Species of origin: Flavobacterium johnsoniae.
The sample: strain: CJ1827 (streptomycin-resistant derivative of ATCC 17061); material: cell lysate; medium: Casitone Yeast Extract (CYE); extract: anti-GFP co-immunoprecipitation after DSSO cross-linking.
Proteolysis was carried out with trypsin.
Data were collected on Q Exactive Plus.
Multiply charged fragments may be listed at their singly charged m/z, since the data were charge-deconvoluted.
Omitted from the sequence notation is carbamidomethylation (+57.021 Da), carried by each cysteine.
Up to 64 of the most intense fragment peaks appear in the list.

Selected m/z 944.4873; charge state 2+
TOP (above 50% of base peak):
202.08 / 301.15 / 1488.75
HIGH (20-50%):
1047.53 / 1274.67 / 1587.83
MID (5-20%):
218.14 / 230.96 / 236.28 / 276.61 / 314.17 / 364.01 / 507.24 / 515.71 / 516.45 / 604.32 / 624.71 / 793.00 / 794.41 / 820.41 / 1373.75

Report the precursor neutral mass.
From (m/z − 1.00728) × 2 we get 1886.960 Da.

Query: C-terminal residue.
K = lysine.

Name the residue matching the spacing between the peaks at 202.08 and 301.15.
Peak-to-peak difference 99.07; matches valine (V), residue mass 99.07.

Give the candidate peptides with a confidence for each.
SNVVDVNINLTDVKDDK
Chance of being right: 99%

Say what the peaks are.
* 202.08 = b2
* 301.15 = b3
* 1488.75 = y13
* 1047.53 = y9
* 1274.67 = y11
* 1587.83 = y14
* 820.41 = y7
* 794.41 = y14^2
* 314.17 = internal-VVD

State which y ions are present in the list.
y7, y9, y11, y13 and y14.

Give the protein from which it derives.
Predicted metalloprotease, contains C-terminal PDZ domain (SAMN05444388_105107, A0A1M5NS18), residues 26 to 42.

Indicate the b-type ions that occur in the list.
b2 and b3.

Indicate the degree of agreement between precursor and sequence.
Calculated m/z 944.4865 implies an error of +0.8 ppm.